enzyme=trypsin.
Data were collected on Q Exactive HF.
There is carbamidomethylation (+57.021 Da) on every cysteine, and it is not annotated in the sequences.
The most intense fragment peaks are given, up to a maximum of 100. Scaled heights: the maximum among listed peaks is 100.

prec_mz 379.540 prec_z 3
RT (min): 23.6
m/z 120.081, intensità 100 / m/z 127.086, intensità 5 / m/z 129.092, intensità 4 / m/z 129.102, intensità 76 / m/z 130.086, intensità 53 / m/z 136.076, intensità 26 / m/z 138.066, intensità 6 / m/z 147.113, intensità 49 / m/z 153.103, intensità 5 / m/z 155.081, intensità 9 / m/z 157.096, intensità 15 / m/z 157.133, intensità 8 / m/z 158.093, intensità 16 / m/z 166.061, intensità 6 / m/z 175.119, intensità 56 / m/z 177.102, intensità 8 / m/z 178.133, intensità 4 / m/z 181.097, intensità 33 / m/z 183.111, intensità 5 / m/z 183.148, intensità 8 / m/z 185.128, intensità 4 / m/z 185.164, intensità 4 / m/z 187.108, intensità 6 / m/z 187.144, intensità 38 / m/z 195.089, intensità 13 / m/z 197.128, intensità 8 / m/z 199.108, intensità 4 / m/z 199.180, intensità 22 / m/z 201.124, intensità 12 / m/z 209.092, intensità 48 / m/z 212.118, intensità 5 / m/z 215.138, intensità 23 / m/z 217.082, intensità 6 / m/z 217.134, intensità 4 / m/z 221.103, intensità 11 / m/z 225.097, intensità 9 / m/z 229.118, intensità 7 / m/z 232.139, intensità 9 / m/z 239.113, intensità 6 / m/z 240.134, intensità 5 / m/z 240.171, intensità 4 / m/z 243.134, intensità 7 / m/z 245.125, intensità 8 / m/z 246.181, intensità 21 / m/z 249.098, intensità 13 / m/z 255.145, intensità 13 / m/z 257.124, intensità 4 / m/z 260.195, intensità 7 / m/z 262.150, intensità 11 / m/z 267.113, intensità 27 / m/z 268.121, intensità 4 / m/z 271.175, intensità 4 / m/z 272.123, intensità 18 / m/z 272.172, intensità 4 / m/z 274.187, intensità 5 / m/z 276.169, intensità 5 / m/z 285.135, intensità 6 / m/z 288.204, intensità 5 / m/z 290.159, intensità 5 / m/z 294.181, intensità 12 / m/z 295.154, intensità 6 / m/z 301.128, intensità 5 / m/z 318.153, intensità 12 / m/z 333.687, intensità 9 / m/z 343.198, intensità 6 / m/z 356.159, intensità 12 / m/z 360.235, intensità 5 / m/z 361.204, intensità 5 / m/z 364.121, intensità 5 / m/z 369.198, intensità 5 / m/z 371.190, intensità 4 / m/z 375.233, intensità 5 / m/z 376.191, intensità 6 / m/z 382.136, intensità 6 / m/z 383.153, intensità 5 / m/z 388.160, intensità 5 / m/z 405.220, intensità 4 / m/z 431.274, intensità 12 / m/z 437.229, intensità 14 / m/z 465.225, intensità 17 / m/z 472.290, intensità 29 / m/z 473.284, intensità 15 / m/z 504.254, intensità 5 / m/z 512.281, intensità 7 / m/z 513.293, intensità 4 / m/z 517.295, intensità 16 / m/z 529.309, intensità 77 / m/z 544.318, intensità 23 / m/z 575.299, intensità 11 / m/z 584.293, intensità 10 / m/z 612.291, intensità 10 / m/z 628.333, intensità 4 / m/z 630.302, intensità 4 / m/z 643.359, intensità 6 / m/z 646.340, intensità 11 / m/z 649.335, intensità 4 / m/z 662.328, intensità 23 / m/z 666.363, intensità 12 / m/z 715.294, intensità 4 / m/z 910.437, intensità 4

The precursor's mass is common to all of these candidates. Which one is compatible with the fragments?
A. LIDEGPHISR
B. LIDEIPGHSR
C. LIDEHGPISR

Result: C, LIDEHGPISR. Matches (b and y ions) = 6 for A, 5 for B and 8 for C.

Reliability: high
Peak identities: y(1)-NH3+ (158.093), y(1)+ (175.119), a(2)+ (199.180), y(2)-NH3+ (245.125), y(2)+ (262.150), y(6)++ (333.687), y(3)+ (375.233), y(4)+ (472.290), y(5)-NH3+ (512.281), y(5)+ (529.309), y(6)-NH3+ (649.335), y(6)+ (666.363), y(8)+ (910.437)